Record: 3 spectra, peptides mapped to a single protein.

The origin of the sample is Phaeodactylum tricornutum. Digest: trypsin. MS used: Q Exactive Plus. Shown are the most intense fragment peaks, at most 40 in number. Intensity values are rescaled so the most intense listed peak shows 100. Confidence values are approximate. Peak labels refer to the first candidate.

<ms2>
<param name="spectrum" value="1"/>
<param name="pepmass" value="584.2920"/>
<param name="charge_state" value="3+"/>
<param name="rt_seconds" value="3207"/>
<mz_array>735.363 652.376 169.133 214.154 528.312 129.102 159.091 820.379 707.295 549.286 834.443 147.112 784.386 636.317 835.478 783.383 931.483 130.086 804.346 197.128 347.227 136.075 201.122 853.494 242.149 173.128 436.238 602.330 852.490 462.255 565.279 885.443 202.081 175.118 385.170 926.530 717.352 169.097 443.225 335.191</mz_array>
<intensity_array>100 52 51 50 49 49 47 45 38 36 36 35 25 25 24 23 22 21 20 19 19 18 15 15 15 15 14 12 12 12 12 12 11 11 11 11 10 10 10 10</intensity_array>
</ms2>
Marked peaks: 147.112: y1, 347.227: y3, 462.255: y4, 549.286: y5, 735.363: y6, 931.483: y8, 202.081: b2, 707.295: b6, 820.379: b7, 129.102: y1-18, 130.086: y1-17, 717.352: y6-18, 169.133: int. PV-28, 173.128: int. TV-28, 197.128: int. PV, 201.122: int. TV, 159.091: immonium W
Top candidate: NSDKFDLPVWSDTVK
P(correct): 99%
Apparently also in the isolation window: LRPAVDISLFAETSTK [z=3] - 335.191: y3, 436.238: y4, 565.279: y5, 636.317: y6, 652.376: b6, 783.383: y7, 852.490: b8

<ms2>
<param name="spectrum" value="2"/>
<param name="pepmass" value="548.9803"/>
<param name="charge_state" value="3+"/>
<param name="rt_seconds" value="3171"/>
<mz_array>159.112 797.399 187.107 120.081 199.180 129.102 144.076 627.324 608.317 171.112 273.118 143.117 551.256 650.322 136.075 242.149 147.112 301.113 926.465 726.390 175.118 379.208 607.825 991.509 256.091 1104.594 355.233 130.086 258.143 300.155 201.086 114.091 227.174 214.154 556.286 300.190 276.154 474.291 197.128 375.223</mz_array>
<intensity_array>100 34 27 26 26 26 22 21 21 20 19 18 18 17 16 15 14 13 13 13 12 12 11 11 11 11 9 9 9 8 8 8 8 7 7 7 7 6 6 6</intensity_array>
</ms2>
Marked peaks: 147.112: y1, 276.154: y2, 375.223: y3, 474.291: y4, 991.509: y8, 1104.594: y9, 187.107: b2, 300.190: b3, 129.102: y1-18, 130.086: y1-17, 258.143: y2-18, 607.825: y10-18(2+), 608.317: y10-17(2+), 159.112: a2, 355.233: int. LIQ
Top candidate: SVLIQLEEMKVVEK
P(correct): 99%

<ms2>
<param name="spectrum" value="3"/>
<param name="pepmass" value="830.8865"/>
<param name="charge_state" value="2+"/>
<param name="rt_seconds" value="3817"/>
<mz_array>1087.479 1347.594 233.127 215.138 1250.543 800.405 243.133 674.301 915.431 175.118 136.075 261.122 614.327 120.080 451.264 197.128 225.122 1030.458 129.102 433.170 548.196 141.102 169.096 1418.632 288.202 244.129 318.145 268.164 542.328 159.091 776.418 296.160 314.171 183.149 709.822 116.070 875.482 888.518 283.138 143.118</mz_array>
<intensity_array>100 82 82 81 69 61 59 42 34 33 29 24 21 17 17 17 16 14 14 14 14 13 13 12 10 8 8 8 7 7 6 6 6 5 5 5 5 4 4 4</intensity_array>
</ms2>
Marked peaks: 175.118: y1, 288.202: y2, 451.264: y3, 614.327: y4, 800.405: y5, 915.431: y6, 1030.458: y7, 1087.479: y8, 1250.543: y9, 1347.594: y10, 674.301: y10(2+), 1418.632: y11, 709.822: y11(2+), 243.133: b2, 314.171: b3, 225.122: b2-18, 296.160: b3-18, 215.138: a2, 141.102: int. AP-28, 169.096: int. AP, 233.127: int. PY-28, 261.122: int. PY, 318.145: int. PYG, 433.170: int. PYGD, 548.196: int. PYGDD, 136.075: immonium Y, 159.091: immonium W
Top candidate: ELAPYGDDWYYIR
P(correct): 99%

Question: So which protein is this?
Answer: 40S ribosomal protein S19 (PTTT1_LOCUS40327, A0A8J9X714).

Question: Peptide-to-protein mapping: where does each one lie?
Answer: NSDKFDLPVWSDTVK (28-42), ELAPYGDDWYYIR (48-60), SVLIQLEEMKVVEK (106-119).

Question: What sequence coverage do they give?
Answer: 42 out of 152 residues (28%).